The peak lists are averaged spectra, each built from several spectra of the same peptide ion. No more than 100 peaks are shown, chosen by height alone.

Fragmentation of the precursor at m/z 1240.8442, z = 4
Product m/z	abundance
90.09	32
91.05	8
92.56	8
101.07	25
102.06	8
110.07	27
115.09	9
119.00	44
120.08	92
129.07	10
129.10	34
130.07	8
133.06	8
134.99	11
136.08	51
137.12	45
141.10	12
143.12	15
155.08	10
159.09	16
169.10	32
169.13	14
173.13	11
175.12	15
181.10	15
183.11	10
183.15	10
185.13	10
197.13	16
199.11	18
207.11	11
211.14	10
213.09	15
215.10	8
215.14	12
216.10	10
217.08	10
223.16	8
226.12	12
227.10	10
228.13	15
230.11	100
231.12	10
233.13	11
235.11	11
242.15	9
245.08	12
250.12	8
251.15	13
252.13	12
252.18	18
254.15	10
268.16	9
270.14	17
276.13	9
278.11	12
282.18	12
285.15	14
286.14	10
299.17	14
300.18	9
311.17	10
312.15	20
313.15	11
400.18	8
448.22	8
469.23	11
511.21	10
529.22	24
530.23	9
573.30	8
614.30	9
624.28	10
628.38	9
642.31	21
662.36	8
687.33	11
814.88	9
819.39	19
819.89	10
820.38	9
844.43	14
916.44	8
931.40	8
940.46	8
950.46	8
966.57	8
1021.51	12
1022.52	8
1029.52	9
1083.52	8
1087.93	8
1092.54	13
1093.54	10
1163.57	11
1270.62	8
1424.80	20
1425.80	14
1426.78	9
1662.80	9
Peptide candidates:
#1 GAAN(+0.98)DLRNQAAAM(+15.99)GGNVIYGISSPSQGM(+15.99)LSSFVPTDSQIIGQVYKCPN (prob. 20%)
#2 GAANDLRNQAAAM(+15.99)GGN(+0.98)VIYGISSPSQGM(+15.99)LSSFVPTDSQIIGQVYKCPN (prob. 20%)
#3 GAANDLRN(+0.98)QAAAM(+15.99)GGNVIYGISSPSQGM(+15.99)LSSFVPTDSQIIGQVYKCPN (prob. 15%)
Positional isomers that this scan does not fully resolve.
Marked peaks (first sequence): y2 = 230.11; immonium F = 120.08; immonium Y = 136.08; a2 = 101.07; int. PTDSQ = 529.22; b13-18^2 = 642.31; y2-17 = 213.09; int. IGQ = 299.17; int. GQV = 285.15; y9 = 1021.51; y21-17^2 = 1163.57; int. PSQ = 313.15; y5 = 624.28; y2 isotope = 231.12; b2 = 129.07; y15 = 1662.80; int. PTDSQ isotope = 530.23; b17^2 = 814.88; int. GQVY = 448.22; y1 = 133.06; y9 isotope = 1022.52; int. SPSQ = 400.18; b11 = 1083.52

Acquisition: Organism(s): Escherichia coli. Precursors were fragmented using HCD.